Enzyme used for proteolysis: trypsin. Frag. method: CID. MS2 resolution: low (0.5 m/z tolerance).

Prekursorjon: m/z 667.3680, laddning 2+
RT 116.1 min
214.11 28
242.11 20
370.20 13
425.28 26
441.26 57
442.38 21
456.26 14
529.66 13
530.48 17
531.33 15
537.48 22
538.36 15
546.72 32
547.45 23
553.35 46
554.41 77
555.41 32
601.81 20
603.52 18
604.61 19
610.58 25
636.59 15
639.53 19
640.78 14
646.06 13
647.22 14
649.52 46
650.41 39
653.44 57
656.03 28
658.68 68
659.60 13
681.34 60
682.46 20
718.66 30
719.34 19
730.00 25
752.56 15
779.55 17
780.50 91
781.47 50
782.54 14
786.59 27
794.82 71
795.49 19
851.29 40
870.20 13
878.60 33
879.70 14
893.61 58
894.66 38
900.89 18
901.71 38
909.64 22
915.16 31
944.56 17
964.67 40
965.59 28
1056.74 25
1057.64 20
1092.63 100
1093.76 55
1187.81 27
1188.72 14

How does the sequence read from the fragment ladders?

Neutral mass 1332.721 Da (precursor m/z 667.3680, 2+).

With water plus a proton (19.018) as the starting point, the y ladder from the C-terminus reads:
y(n) 425.28: +406.26 = an unread stretch
y(n) 553.35: +128.07 = K/Q
y(n) 681.34: +127.99 = K/Q
y(n) 780.50: +99.16 = V
y(n) 893.61: +113.11 = L/I
y(n) 964.67: +71.06 = A
y(n) 1092.63: +127.96 = K/Q
Last y -> MH+ (whole peptide): 241.10 = possibly K/Q + L/I (order not shown)

b series, read from the N-terminus, starting from a proton (1.007):
b2 242.11: +241.10 = possibly K/Q + L/I (order not shown)
b3 370.20: +128.09 = K/Q
b4 441.26: +71.06 = A
b5 554.41: +113.15 = L/I
b6 653.44: +99.03 = V
b8 909.64: +256.20 = possibly K/Q + K/Q
b9 1056.74: +147.10 = F
b10 1187.81: +131.07 = M
Subtracting water and the last b ion from MH+: 127.91 = K/Q

So far the sequence reads [241.10](K/Q)ALV(K/Q)(K/Q)FM(K/Q), with masses in place of the unread parts. L is written for L/I.

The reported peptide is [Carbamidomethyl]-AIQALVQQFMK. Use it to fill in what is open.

241.10 Da is [Carbamidomethyl]-AI, whose residues add up to 241.143.
Total: 1332.722 Da calculated, 1332.721 Da from the precursor.

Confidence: 0.85
Fragment ions: 1092.63 [y9] | 780.50 [y6] | 554.41 [b5] | 658.68 [prec-H2O++] | 681.34 [y5] | 893.61 [y7] | 653.44 [b6] | 441.26 [b4] | 1093.76 [y9 M+1] | 553.35 [y4] | 964.67 [y8] | 894.66 [y7 M+1] | 555.41 [b5 M+1] | 546.72 [y9++] | 214.11 [a2] | 965.59 [y8 M+1] | 1187.81 [b10] | 425.28 [y3] | 1056.74 [b9] | 909.64 [b8] | 442.38 [b4 M+1] | 242.11 [b2] | 1057.64 [b9 M+1] | 682.46 [y5 M+1] | 603.52 [y10++] | 370.20 [b3]